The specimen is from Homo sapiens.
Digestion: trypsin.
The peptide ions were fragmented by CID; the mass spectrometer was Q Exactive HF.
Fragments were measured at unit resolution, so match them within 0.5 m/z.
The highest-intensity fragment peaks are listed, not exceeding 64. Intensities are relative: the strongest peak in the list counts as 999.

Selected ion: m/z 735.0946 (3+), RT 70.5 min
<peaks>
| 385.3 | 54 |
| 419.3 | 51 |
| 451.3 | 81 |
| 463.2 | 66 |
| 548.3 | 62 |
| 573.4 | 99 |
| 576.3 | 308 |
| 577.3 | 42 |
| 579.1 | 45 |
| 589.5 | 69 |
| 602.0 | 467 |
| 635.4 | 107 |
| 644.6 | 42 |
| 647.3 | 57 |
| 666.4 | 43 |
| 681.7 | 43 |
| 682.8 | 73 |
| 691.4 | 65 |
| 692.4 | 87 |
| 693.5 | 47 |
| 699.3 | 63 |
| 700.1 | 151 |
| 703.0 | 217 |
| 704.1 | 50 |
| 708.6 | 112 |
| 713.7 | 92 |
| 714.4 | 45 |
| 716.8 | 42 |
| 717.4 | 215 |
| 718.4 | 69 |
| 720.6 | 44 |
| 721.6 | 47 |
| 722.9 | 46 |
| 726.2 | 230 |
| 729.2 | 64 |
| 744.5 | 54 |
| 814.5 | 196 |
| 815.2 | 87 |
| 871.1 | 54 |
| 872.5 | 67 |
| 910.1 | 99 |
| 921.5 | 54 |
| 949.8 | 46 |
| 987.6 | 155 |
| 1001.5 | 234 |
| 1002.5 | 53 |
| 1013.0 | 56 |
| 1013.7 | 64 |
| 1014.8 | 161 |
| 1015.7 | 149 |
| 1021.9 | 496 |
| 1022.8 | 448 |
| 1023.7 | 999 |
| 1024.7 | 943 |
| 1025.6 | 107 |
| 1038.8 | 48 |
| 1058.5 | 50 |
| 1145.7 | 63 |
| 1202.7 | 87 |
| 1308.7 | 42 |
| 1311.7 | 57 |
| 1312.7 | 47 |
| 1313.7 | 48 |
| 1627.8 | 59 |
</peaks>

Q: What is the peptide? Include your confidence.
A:
- [+304.2071]-GTLPAQEGPSGSK[+304.2071]PLR [99%]

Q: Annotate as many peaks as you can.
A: 385.3 y3; 463.2 b2; 548.3 a3; 573.4 y8^2; 576.3 b3; 577.3 b3 13C; 602.0 y9^2; 666.4 y10^2; 726.2 b5-H2O; 729.2 precursor-H2O^3; 744.5 b5; 814.5 y13^2; 871.1 y14^2; 872.5 b6; 910.1 b13^2; 921.5 y15^2; 1001.5 b7; 1002.5 b7 13C; 1014.8 b15^2; 1058.5 b8; 1145.7 y8; 1202.7 y9; 1313.7 y10-H2O; 1627.8 y13

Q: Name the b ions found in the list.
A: b2, b3, b5, b6, b7, b8, b13 and b15.

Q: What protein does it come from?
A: Uncharacterized protein C15orf39 (C15orf39, Q6ZRI6), residues 550 to 565.